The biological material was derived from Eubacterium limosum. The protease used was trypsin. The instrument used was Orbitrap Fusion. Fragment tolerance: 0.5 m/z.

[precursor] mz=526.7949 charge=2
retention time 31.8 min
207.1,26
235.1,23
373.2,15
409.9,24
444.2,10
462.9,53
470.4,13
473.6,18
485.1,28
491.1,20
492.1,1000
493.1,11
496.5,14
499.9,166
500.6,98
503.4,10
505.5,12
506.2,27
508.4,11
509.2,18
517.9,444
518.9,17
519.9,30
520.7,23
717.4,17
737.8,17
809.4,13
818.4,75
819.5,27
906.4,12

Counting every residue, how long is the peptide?
It has 9 residues.

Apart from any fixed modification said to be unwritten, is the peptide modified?
Yes, carbamidomethylation on C4.

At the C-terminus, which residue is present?
Lysine, i.e. K.

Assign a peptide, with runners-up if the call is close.
SFTC(cam)LAILK [very strong]

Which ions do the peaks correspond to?
207.1 a2; 235.1 b2; 373.2 y3; 409.9 y7++; 517.9 precursor-H2O++; 818.4 y7; 819.5 y7 13C; 906.4 b8

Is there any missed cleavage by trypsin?
Zero.

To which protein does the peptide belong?
Serine hydrolase (PTZ04_14470, A0ABT5URG8), residues 65 to 73 (shared; other genes: 2).

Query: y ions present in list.
y3 and y7.